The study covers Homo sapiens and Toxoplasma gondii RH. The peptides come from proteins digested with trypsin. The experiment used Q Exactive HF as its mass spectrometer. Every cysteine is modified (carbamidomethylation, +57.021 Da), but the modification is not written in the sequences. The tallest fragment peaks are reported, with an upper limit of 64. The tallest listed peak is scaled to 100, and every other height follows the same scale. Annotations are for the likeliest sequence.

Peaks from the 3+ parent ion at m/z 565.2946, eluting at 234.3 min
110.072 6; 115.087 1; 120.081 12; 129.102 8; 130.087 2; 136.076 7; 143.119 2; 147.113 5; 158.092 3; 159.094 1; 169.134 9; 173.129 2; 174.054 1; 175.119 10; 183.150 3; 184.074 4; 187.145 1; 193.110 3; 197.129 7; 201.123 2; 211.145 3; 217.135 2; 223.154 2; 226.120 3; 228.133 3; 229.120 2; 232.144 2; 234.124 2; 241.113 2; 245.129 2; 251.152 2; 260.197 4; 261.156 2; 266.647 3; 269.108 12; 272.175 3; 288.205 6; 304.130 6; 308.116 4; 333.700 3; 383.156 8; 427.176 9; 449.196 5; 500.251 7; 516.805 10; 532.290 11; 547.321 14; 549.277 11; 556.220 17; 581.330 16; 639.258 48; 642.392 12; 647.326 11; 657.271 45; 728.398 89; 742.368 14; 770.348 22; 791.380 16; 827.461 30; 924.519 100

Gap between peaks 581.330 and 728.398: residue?
The gap comes to 147.068. The residue that fits is phenylalanine (F), residue mass 147.068.

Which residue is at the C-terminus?
Residue: lysine (K).

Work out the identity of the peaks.
147.113	y1 +K
260.197	y2 +L
581.330	y5 +SSF
728.398	y6 +F
827.461	y7 +V
924.519	y8 +P
269.108	b2 +HM
427.176	b4 +TG
556.220	b5 +E
657.271	b6 +T
770.348	b7 +L
129.102	y1-H2O
130.087	y1-NH3
639.258	b6-H2O
241.113	a2
169.134	internal-PV-CO
183.150	internal-LP-CO
197.129	internal-PV
211.145	internal-LP
110.072	Imm-H
120.081	Imm-F

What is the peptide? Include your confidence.
HMTGETLPVFSSFLK
Match confidence: high

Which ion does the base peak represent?
The ion y8 gives the peak at m/z 924.519; it corresponds to the last 8 residues (PVFSSFLK), charge 1+.

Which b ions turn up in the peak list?
b2, b4, b5, b6 and b7.

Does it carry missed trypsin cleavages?
There are none.

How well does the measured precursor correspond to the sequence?
m/z calculated: 565.2921. Resulting error: +4.4 ppm.